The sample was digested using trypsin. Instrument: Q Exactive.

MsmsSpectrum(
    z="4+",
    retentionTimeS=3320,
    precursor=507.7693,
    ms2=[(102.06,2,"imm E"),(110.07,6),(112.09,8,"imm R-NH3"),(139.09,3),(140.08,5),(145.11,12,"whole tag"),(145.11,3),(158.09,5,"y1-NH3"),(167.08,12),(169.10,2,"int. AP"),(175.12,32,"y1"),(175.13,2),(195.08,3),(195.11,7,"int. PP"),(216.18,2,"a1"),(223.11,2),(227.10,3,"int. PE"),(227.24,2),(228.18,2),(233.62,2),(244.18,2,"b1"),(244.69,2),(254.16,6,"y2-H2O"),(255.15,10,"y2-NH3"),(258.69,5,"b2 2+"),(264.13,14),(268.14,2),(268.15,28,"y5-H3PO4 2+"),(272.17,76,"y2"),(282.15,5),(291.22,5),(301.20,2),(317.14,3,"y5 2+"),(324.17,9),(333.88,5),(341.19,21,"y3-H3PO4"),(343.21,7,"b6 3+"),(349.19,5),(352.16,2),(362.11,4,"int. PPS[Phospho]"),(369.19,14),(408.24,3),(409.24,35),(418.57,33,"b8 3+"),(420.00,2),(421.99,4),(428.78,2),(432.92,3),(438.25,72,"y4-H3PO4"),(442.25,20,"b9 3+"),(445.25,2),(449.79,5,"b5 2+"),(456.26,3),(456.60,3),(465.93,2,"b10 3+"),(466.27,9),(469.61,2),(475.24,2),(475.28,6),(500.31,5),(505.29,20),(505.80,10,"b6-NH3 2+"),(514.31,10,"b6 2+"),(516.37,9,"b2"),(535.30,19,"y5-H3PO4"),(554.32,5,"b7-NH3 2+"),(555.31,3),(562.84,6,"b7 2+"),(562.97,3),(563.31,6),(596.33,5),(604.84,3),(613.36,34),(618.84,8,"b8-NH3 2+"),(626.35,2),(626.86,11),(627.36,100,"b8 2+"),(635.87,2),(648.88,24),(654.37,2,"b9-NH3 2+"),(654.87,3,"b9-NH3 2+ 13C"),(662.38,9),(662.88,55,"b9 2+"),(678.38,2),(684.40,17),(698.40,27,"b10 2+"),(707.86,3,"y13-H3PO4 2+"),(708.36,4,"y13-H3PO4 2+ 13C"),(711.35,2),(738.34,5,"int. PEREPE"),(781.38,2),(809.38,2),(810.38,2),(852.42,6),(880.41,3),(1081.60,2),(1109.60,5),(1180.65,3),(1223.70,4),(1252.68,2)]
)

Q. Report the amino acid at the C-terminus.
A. R = arginine.

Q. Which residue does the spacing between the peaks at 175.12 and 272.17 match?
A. The peaks are 97.05 apart, matching proline (P) with residue mass 97.05.

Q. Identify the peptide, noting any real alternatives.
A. [iTRAQ4plex]-VK[iTRAQ4plex]PEREPEAAPPS[Phospho]PR 0.99

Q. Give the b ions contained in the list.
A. b1, b2, b5, b6, b7, b8, b9 and b10.

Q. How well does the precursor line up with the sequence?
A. Expected m/z 507.7684; deviation +1.8 ppm.

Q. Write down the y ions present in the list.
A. y1, y2 and y5.

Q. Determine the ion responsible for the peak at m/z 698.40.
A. Peak at m/z 698.40, assigned b10 2+: the first 10 residues (VKPEREPEAA), charge 2+.